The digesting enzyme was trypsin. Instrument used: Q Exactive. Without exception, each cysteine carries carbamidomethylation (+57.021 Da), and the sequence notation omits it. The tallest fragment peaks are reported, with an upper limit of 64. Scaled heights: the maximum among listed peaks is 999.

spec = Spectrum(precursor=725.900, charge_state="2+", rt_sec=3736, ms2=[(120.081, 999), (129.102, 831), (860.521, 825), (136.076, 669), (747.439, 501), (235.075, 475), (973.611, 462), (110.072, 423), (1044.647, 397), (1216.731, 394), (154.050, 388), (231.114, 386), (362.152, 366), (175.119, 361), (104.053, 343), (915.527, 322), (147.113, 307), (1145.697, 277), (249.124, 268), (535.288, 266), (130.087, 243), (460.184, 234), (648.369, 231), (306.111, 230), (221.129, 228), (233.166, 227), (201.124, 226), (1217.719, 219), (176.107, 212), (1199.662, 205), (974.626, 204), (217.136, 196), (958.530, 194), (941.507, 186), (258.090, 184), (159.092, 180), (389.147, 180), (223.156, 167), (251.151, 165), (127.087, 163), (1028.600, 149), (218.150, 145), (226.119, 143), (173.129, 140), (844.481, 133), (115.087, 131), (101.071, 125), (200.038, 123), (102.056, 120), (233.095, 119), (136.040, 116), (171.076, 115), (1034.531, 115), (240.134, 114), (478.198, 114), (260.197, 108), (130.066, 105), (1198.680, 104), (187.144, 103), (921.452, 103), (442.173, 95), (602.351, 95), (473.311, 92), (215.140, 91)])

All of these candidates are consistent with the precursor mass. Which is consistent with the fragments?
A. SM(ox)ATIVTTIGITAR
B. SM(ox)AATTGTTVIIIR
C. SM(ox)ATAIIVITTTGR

Selected: C, SM(ox)ATAIIVITTTGR. Matched b and y ion counts: 6 for A, 7 for B and 12 for C.

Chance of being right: 0.99
Interpreted peaks: y8 = 860.52, y7 = 747.44, b2 = 235.08, y9 = 973.61, y10 = 1044.65, y12 = 1216.73, y1 = 175.12, Imm-M = 104.05, y11 = 1145.70, y5 = 535.29, b5-H2O = 460.18, y6 = 648.37, b3 = 306.11, b4-H2O = 389.15, b2-CH4SO = 171.08, b5 = 478.20